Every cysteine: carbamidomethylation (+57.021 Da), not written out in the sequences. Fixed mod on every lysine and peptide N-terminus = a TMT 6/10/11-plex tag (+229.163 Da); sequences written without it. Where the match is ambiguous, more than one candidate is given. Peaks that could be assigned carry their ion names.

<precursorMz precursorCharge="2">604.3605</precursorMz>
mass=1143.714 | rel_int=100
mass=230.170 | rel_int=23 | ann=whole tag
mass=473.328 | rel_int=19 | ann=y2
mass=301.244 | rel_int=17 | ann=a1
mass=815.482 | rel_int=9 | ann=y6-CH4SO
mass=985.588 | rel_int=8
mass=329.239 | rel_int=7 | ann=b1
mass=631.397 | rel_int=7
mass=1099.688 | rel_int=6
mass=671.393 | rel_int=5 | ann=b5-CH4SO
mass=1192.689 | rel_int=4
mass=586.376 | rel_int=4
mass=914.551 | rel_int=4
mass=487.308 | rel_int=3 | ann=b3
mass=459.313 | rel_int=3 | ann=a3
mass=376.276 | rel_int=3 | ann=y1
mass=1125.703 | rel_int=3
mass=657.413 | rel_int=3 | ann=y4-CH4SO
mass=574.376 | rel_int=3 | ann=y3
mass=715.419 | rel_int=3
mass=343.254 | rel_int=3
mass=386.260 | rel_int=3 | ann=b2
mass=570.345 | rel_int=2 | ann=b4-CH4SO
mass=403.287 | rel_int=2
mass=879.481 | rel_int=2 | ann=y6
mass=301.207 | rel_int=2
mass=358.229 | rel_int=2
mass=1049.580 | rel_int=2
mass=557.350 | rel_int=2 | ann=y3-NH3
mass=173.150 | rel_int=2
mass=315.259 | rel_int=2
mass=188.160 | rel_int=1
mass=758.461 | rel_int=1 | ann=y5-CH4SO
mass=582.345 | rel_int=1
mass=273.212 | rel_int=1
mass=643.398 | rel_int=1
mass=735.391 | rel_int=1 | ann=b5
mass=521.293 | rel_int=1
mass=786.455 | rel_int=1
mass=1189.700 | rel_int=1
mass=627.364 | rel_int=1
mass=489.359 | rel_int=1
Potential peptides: {"VGTM(+15.99)TPK": "very high, 99%"}
Elemental formula: C47[13C]8H96N10[15N]2O15S
Monoisotopic mass: 1206.7048 Da
Matched intensity: 40%
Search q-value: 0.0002
Measured neutral mass: 1206.706 Da

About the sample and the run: The sample is from Staphylococcus aureus. Sample details: tmt mix: ticagrelor doses and temperatures (2D thermal proteome profiling). For digestion, trypsin was used. Data acquired on Q Exactive.